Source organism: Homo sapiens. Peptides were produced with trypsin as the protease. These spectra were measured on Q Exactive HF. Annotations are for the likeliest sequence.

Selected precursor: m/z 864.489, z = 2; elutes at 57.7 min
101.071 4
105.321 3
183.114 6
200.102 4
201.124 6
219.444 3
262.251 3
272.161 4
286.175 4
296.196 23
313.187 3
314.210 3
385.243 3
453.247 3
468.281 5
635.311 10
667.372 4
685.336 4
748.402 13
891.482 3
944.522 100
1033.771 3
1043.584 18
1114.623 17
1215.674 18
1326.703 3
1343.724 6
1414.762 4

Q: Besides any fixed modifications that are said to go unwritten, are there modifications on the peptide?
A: Yes, it bears carbamidomethylation on C12.

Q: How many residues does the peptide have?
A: Number of residues: 17.

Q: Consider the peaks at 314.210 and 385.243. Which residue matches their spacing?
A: Observed 71.033, residue mass 71.037, matched to alanine (A).

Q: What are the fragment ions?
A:
635.31 → y6
748.40 → y7 +L
944.52 → y9 +PV
1043.58 → y10 +V
1114.62 → y11 +A
1215.67 → y12 +T
1343.72 → y13 +Q
1414.76 → y14 +A
201.12 → b2 +VT
314.21 → b3 +L
385.24 → b4 +A
1326.70 → y13-NH3
183.11 → b2-H2O
296.20 → b3-H2O
667.37 → b7-H2O
200.10 → int AQ
272.16 → int TAV
286.18 → int TLA
313.19 → int LAQ
101.07 → imm(Q)

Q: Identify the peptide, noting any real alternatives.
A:
  VTLAQTAVPVLC(cam)GSALK | very high